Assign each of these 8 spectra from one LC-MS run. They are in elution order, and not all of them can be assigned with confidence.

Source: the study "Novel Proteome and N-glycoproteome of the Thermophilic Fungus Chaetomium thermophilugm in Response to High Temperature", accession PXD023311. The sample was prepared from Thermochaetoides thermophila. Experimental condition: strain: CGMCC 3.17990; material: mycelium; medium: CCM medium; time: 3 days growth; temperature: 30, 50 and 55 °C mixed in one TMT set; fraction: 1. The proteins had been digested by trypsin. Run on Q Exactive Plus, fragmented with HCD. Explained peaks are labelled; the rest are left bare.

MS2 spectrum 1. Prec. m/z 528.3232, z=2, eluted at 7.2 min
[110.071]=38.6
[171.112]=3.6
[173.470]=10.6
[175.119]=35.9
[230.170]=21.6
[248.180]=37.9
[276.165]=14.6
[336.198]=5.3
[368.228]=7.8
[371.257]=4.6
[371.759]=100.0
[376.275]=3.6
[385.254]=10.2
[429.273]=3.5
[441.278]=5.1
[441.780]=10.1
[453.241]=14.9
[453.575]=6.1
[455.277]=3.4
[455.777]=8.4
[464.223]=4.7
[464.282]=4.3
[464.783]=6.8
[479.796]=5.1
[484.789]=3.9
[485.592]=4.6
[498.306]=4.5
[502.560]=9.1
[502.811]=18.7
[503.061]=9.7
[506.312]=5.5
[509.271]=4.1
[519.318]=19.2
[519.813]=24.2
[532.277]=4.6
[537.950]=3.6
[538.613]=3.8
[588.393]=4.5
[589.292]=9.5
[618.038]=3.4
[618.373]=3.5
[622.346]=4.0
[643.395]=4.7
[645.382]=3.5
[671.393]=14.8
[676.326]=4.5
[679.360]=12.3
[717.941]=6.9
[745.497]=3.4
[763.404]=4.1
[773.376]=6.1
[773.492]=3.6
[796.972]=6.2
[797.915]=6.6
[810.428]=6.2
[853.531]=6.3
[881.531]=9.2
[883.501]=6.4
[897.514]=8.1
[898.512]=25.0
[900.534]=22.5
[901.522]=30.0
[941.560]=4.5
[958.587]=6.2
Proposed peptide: unassigned

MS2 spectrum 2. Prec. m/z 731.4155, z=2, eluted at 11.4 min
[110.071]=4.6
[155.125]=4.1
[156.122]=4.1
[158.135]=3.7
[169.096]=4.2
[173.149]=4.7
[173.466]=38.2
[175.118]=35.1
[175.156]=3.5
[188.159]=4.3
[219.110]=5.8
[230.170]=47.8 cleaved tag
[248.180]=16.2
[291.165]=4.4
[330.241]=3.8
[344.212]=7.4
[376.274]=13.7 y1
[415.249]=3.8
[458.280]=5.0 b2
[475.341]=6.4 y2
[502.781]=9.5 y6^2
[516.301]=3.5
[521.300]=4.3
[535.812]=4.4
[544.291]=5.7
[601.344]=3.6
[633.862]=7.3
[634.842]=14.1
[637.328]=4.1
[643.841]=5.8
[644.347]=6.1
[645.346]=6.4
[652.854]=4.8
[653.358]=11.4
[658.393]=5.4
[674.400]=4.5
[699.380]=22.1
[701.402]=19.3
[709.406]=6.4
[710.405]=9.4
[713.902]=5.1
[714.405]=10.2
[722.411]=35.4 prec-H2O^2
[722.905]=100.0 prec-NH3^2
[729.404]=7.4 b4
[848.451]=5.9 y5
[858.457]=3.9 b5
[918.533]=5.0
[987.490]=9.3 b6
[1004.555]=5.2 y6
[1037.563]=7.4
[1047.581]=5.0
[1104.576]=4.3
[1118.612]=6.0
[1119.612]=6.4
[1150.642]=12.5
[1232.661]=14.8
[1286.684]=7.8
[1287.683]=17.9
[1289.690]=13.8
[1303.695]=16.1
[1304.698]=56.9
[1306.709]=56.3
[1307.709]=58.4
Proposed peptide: [TMT6plex]-IDRDEEVK[TMT6plex] (prob. 75%)

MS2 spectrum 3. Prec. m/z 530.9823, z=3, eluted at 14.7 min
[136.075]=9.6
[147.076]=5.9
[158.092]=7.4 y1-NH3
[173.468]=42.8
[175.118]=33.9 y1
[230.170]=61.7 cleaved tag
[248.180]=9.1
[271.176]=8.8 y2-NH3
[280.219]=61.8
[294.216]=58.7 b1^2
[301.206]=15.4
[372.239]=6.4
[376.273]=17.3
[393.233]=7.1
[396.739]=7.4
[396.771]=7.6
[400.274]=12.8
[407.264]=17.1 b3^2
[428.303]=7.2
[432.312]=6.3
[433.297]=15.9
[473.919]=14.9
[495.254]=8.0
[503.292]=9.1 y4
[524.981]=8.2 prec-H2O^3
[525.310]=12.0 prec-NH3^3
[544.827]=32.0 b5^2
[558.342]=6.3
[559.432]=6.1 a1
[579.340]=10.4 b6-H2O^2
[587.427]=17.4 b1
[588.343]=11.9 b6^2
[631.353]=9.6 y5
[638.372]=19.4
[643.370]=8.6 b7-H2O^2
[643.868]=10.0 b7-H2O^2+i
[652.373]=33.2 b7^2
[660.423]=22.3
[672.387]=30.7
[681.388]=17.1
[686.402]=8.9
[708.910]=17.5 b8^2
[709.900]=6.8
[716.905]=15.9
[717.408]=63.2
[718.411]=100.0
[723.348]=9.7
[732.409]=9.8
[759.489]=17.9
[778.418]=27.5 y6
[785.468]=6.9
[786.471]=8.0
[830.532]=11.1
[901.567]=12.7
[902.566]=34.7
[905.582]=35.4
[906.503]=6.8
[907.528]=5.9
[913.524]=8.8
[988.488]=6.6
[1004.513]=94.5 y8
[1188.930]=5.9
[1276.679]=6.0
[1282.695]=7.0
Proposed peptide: [TMT6plex]-K[TMT6plex]PEFQSQLR (prob. 95%)
Theoretical neutral mass: 1589.9295 Da
Error: -2.8 ppm
Explained intensity: 40%

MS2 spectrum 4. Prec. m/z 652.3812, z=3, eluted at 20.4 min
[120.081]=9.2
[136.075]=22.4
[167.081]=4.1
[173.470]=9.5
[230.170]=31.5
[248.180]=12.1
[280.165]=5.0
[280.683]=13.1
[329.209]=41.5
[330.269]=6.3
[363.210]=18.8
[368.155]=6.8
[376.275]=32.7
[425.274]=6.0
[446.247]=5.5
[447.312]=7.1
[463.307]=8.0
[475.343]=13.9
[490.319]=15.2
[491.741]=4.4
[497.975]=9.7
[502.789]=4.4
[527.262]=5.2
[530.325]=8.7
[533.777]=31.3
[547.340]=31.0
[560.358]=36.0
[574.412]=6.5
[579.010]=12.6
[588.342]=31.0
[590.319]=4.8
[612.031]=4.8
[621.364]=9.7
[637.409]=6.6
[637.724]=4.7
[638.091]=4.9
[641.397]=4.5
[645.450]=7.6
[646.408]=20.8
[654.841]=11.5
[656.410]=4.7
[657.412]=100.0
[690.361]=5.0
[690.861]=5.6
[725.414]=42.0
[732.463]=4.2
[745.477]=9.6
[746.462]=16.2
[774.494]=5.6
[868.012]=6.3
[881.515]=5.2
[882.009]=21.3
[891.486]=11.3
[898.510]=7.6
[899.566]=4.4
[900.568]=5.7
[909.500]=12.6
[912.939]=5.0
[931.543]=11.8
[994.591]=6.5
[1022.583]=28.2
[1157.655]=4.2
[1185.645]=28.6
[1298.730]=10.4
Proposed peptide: no peptide assigned

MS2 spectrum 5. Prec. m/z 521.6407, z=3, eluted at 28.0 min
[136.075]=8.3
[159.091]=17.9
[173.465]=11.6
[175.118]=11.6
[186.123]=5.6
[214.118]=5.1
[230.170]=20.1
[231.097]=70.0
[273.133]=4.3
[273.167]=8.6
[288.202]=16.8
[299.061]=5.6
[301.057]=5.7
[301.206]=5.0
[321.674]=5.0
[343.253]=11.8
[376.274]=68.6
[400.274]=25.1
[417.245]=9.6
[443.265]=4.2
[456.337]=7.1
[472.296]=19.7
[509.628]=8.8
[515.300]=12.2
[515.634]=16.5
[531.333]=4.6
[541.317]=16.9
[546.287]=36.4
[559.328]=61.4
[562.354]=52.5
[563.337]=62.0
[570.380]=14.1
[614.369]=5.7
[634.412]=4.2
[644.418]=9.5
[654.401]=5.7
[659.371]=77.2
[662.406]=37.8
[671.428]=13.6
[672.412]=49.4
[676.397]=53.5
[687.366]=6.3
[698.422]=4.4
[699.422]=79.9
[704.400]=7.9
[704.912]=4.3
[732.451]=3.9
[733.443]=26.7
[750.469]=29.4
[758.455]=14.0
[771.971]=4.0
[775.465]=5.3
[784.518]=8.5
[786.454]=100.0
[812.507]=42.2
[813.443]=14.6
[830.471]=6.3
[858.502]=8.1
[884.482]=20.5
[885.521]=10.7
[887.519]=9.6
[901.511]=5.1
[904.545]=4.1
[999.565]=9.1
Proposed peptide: unidentified
Several fragments fit a peptide of similar m/z: [TMT6plex]-LESLNVNWK[TMT6plex], charge 3, m/z 520.98; its peaks: y1 376.27, b2 472.30, b3 559.33, y2 562.35, b4 672.41, y3 676.40, y4 775.47, b5 786.45, b6 885.52, b7 999.57

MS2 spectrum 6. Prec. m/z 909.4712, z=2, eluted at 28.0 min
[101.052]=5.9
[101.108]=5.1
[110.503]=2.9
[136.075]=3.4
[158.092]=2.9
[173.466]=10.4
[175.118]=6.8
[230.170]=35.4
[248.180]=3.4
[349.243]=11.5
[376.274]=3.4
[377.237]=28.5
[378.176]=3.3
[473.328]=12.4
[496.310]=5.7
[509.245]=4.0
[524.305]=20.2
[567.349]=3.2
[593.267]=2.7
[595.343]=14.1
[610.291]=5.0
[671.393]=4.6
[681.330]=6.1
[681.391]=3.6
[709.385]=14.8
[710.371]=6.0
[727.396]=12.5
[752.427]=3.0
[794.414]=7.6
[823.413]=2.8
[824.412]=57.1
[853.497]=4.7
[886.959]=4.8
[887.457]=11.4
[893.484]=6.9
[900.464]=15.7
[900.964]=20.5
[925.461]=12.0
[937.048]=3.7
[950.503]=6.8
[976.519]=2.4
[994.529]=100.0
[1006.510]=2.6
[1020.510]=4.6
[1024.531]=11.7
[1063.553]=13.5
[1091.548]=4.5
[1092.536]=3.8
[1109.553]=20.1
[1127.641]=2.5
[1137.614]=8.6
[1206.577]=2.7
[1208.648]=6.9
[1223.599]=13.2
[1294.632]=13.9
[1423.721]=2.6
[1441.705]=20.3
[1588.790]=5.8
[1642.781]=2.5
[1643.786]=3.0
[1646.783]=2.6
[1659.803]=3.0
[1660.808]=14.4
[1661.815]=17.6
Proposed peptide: no confident match

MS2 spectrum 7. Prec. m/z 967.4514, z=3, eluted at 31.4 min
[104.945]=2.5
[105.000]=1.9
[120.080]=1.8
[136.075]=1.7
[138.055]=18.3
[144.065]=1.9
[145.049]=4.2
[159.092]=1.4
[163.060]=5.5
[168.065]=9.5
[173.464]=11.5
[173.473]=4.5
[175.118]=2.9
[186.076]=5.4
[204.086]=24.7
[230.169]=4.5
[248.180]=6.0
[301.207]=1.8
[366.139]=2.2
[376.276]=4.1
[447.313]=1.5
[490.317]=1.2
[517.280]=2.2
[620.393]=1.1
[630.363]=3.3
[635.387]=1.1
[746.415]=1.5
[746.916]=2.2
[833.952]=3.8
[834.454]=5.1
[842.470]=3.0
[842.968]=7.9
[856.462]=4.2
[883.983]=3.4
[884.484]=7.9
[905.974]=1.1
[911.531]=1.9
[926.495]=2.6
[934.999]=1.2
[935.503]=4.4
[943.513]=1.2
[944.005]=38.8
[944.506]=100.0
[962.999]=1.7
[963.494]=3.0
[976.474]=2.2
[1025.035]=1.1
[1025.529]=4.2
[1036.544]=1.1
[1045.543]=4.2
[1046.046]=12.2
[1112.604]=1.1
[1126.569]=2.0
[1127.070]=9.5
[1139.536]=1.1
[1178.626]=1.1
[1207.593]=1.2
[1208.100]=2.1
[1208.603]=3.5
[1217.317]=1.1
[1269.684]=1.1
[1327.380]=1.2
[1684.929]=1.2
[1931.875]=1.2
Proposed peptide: unidentified

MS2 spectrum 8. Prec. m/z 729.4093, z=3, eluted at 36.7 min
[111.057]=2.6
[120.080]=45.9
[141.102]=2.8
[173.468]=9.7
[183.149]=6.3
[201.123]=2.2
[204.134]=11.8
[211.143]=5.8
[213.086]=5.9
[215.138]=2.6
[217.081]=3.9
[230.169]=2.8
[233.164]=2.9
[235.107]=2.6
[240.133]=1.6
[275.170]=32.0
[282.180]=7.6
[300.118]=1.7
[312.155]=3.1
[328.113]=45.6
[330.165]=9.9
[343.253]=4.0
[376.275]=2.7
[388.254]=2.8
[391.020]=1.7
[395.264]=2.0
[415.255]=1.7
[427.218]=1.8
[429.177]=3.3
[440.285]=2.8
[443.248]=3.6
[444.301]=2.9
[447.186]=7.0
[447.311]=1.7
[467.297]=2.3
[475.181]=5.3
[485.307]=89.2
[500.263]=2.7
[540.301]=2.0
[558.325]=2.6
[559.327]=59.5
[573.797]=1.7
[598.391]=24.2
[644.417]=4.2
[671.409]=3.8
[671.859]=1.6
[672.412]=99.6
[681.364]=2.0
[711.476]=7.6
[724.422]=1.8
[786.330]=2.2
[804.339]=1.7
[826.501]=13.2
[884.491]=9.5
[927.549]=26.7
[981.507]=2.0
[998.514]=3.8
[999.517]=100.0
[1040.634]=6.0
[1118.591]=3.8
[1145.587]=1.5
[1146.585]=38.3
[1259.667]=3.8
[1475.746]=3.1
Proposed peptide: no reliable match